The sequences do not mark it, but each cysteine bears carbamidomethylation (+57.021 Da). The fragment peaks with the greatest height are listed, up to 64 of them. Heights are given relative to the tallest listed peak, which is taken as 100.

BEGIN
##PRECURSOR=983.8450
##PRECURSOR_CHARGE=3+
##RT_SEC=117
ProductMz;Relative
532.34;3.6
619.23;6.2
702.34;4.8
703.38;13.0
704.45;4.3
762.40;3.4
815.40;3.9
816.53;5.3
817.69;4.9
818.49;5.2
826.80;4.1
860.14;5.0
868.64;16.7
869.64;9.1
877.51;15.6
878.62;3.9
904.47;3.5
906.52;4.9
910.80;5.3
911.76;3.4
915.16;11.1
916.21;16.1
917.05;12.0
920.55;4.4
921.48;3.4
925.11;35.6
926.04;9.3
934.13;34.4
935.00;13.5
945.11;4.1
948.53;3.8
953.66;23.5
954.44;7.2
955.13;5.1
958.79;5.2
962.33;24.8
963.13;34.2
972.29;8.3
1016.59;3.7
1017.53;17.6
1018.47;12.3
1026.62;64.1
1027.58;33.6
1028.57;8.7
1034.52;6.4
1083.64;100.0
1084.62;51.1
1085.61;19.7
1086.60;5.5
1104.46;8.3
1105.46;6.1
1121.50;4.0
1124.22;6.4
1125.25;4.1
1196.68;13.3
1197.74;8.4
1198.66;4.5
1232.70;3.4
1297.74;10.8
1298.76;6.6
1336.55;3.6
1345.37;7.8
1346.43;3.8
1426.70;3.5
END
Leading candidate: QPCAHVDIISPSAFETIGPIISELINK (strong, 90%)
Modified residues: only the fixed ones; Elemental formula: C132H213N33O41S; Monoisotopic mass: 2948.5317 Da; Precursor mass error: -6.3 ppm; Bond coverage: 10 of 26; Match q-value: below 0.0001; Neutral mass: 2948.513 Da
What each peak is:
- 703.38: y6
- 704.45: y6 iso1
- 762.40: b14^2+
- 816.53: y7
- 826.80: b15^2+
- 868.64: b16-18^2+
- 877.51: b16^2+
- 904.47: b8-17
- 915.16: y17^2+
- 925.11: b17-18^2+
- 934.13: b17^2+
- 953.66: b18-18^2+
- 962.33: b18^2+
- 1017.53: b9-17
- 1018.47: b9-17 iso1
- 1026.62: y9
- 1027.58: y9 iso1
- 1034.52: b9
- 1083.64: y10
- 1084.62: y10 iso1
- 1104.46: b10-17
- 1105.46: b10-17 iso1
- 1121.50: b10
- 1124.22: b21^2+
- 1196.68: y11
- 1197.74: y11 iso1
- 1297.74: y12
- 1298.76: y12 iso1
- 1345.37: b25^2+
- 1426.70: y13

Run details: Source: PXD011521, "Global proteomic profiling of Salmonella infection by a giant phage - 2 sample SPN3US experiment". Digest: trypsin. MS/MS acquired on LTQ Orbitrap Velos. MS2 resolution: low (0.5 m/z tolerance).